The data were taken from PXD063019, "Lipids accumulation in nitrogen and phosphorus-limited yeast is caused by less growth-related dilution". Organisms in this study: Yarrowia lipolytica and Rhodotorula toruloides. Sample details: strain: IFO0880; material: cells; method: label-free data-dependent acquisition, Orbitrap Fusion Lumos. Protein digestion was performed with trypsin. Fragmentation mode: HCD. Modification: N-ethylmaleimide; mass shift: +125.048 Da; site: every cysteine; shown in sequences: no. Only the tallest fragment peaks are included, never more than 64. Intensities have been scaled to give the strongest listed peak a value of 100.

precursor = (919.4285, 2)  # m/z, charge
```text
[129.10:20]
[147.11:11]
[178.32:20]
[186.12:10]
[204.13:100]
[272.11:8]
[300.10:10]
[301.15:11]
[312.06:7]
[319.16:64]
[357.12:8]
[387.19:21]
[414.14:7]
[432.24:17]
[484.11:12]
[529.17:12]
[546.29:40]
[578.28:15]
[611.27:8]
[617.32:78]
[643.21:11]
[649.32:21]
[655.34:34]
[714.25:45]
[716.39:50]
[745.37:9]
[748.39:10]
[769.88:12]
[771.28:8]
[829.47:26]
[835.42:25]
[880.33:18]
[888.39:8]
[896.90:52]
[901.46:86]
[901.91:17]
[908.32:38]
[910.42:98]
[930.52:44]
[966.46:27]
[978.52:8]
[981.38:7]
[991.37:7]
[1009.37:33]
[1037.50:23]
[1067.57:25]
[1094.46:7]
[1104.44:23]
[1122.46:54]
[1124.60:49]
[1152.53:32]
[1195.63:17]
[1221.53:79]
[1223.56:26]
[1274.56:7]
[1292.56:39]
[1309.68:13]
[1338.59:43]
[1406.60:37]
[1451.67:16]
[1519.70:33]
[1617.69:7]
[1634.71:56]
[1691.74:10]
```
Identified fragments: 129.10 = y(1)-H2O; 147.11 = y(1); 186.12 = y(2)-H2O; 204.13 = y(2); 272.11 = a(2); 300.10 = b(2); 301.15 = y(3)-H2O; 319.16 = y(3); 357.12 = b(3); 414.14 = b(4); 432.24 = y(4); 529.17 = b(5); 546.29 = y(5); 611.27 = b(12)^2; 617.32 = y(6); 643.21 = b(6); 655.34 = y(13)^2; 714.25 = b(7); 716.39 = y(7); 769.88 = y(16)^2; 771.28 = b(8); 829.47 = y(8); 880.33 = a(9); 908.32 = b(9); 910.42 = precursor-H2O^2; 930.52 = y(9); 981.38 = a(10); 991.37 = b(10)-H2O; 1009.37 = b(10); 1067.57 = y(10); 1094.46 = a(11); 1104.44 = b(11)-H2O; 1122.46 = b(11); 1124.60 = y(11); 1195.63 = y(12); 1221.53 = b(12); 1274.56 = b(13)-H2O; 1292.56 = b(13); 1309.68 = y(13); 1406.60 = b(14); 1519.70 = b(15); 1617.69 = b(16)-NH3; 1634.71 = b(16); 1691.74 = b(17)
Candidate: CAGGN[+0.9840]NAGHTIVANIDGK (prob. 99%)
PTMs: deamidation on N5
Molecular formula: C75H120N24O28S
Calculated monoisotopic mass: 1836.8425 Da
Mass error: -0.0 ppm
Backbone bonds with an ion: 16 of 17
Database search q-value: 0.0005
Order not shown by the fragments: C1-A2